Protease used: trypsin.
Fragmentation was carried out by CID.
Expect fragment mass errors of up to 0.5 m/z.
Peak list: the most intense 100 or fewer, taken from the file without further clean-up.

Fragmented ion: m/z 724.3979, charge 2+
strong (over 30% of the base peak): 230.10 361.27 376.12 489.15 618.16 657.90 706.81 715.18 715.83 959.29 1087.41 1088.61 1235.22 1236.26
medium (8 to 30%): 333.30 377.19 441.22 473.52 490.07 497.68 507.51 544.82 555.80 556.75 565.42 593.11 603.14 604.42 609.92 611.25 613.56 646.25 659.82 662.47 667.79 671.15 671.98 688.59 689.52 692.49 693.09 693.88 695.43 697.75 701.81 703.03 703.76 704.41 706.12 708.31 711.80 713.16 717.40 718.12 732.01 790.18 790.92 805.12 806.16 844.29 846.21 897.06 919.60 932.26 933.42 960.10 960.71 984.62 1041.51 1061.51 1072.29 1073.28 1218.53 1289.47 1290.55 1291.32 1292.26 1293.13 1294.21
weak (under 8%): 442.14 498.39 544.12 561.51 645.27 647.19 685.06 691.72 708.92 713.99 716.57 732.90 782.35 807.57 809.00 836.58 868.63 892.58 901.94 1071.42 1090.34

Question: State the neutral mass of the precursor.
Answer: With 1.00728 as the proton mass, (m/z − 1.00728) × 2 = 1446.781 Da.

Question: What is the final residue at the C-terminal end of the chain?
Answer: Lysine (K)

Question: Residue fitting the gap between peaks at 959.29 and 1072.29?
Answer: The gap is 113.00, which matches leucine or isoleucine (L/I), residue mass 113.08.

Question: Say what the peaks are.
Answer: 361.27 [b1], 376.12 [y1], 377.19 [y1+i], 489.15 [y2], 490.07 [y2+i], 544.12 [y8^2], 604.42 [y3], 790.18 [y5], 844.29 [b6], 959.29 [b7], 960.10 [b7+i], 1072.29 [b8], 1087.41 [y8], 1088.61 [y8+i]

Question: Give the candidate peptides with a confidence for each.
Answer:
1. [+229.1629]-MPAEGEDLK[+229.1629] 99%

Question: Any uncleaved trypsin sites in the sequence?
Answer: No missed cleavages.

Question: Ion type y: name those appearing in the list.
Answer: y1, y2, y3, y5 and y8.

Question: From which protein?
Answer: Vascular endothelial growth factor receptor 1 (Flt1, P35969, Mus musculus), residues 567 to 575.